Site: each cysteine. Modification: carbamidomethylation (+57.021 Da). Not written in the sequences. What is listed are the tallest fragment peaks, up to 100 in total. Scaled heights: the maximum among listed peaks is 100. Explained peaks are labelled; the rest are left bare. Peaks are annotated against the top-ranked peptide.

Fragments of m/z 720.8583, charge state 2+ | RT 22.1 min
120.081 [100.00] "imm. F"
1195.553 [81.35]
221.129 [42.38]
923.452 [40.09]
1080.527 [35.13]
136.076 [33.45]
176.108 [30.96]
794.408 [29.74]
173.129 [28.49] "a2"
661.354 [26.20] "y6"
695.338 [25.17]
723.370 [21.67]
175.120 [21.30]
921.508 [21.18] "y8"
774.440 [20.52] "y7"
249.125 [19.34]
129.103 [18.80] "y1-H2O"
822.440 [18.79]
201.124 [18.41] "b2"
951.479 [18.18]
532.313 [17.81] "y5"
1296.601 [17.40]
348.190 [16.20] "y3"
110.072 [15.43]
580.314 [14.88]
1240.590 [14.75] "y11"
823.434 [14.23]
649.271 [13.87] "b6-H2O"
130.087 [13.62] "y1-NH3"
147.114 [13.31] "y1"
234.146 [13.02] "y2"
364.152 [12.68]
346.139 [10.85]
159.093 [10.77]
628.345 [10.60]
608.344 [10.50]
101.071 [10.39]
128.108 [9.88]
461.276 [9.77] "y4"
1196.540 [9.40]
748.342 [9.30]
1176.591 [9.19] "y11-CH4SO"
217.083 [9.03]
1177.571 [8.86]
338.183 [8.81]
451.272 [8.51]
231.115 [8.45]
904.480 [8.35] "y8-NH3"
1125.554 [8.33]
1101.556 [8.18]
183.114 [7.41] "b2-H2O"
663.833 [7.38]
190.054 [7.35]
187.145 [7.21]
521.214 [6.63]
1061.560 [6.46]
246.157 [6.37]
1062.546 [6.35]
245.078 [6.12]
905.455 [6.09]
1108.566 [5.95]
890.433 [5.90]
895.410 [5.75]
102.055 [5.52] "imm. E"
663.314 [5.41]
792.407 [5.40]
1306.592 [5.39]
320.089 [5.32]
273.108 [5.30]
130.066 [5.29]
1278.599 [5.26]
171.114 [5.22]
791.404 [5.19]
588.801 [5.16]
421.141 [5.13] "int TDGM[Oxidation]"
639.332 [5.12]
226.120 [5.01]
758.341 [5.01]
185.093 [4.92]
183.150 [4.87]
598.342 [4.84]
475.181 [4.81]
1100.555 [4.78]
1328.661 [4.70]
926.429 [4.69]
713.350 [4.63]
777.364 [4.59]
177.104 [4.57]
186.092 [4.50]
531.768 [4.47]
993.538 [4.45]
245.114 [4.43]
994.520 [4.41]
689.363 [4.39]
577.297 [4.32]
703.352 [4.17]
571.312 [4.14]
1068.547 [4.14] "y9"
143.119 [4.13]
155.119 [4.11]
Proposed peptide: VTDGM[Oxidation]FLEALNSK (99%)
PTMs: oxidation on M5; Molecular formula: C62H101N15O22S; Calculated monoisotopic mass: 1439.6966 Da; Matched intensity: 31%; Bond coverage: 10 of 12; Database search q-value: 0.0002; Neutral mass: 1439.702 Da; Residues whose order the peaks leave open: V1-T2, D3-G4

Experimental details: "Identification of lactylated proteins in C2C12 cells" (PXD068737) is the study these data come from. The material is from Mus musculus. enzyme=trypsin. Measured on Orbitrap Exploris 480 (HCD).